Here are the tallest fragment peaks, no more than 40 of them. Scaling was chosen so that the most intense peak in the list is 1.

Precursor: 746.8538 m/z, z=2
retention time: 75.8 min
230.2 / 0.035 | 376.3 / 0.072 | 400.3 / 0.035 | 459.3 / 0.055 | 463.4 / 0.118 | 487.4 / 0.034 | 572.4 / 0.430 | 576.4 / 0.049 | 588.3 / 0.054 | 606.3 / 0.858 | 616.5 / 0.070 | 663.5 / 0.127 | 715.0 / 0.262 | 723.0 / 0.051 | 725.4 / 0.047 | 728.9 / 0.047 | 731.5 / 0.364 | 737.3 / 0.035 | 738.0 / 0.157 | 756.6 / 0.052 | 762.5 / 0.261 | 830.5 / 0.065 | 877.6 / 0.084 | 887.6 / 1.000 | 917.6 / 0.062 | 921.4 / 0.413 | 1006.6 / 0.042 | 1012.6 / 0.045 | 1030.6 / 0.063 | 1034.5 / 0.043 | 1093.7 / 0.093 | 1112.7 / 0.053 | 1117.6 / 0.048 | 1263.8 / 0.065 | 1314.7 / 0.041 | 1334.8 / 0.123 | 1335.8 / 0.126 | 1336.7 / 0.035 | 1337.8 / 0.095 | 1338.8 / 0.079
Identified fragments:
  459.3 b2
  572.4 b3
  588.3 y5-H2O
  606.3 y5
  737.3 y6
  738.0 precursor-H2O^2+
  756.6 b5
  887.6 b6
  921.4 y8
  1034.5 y9
  1112.7 b8
  1314.7 b10
Proposed peptide: [TMT6plex]-TQLPSMPQSDC[Carbamidomethyl] - near certain
Modified residues: a TMT 6/10/11-plex tag on the N-terminus and carbamidomethylation on C11
Formula: C58[13C]4H102N15[15N]O22S2
Precursor error: +2.0 ppm
Share of listed intensity explained: 55%
Bonds covered: 6 of 10
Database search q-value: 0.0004
Organism: Homo sapiens
Precursor neutral mass: 1491.693 Da
Order not shown by the fragments: T1-Q2, P4-S5, P7-Q8, S9-D10

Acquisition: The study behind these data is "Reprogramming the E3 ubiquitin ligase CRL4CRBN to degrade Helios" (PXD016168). Sample source (organism): Homo sapiens. Sample conditions: run type: fraction series; strain: Jurkat; material: cells; health: T-cell acute lymphoblastic leukemia cell line; time: 4 hours; tmt channels: vehicle (DMSO) x3, ALV1 1 µM, ALV2 1 µM; fraction: 23. The protease here was trypsin. Note that the data were acquired on Orbitrap Fusion Lumos with CID fragmentation. Fragment masses are of low resolution, good to about 0.5 m/z.